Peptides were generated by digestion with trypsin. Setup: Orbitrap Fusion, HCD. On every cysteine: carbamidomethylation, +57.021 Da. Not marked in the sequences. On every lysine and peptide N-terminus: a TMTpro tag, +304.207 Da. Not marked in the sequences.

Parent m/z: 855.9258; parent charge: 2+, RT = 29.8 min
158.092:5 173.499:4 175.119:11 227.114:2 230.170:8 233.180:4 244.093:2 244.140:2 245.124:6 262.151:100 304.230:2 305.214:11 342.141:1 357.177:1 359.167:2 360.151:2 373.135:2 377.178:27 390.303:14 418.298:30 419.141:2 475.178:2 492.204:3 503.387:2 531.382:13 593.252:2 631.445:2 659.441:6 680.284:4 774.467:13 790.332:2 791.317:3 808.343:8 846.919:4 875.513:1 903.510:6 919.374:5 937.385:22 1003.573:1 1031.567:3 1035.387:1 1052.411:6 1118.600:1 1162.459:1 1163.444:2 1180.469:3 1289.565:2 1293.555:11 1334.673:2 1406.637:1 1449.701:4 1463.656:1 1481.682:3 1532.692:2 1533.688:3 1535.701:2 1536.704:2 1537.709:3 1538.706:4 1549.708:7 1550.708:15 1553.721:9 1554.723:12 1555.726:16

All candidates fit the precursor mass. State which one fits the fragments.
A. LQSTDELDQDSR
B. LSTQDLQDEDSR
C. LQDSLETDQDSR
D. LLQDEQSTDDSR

Final answer: D, LLQDEQSTDDSR. Matched ions (b and y): 8 for A, 8 for B, 8 for C and 20 for D.

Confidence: very strong
Peaks accounted for: 175.119 (y1) | 262.151 (y2) | 377.178 (y3) | 492.204 (y4) | 593.252 (y5) | 680.284 (y6) | 808.343 (y7) | 937.385 (y8) | 1052.411 (y9) | 1180.469 (y10) | 1293.555 (y11) | 418.298 (b1) | 531.382 (b2) | 659.441 (b3) | 774.467 (b4) | 903.510 (b5) | 1031.567 (b6) | 1118.600 (b7) | 1334.673 (b9) | 1449.701 (b10) | 158.092 (y1-NH3) | 244.140 (y2-H2O) | 245.124 (y2-NH3) | 359.167 (y3-H2O) | 360.151 (y3-NH3) | 475.178 (y4-NH3) | 790.332 (y7-H2O) | 791.317 (y7-NH3) | 919.374 (y8-H2O) | 1035.387 (y9-NH3) | 1162.459 (y10-H2O) | 1163.444 (y10-NH3) | 390.303 (a1) | 503.387 (a2) | 631.445 (a3) | 875.513 (a5) | 1003.573 (a6) | 846.919 (prec-H2O^2) | 244.093 (internal-QD) | 357.177 (internal-LQD) | 373.135 (internal-QDE) | 419.141 (internal-STDD) | 305.214 (cleaved tag)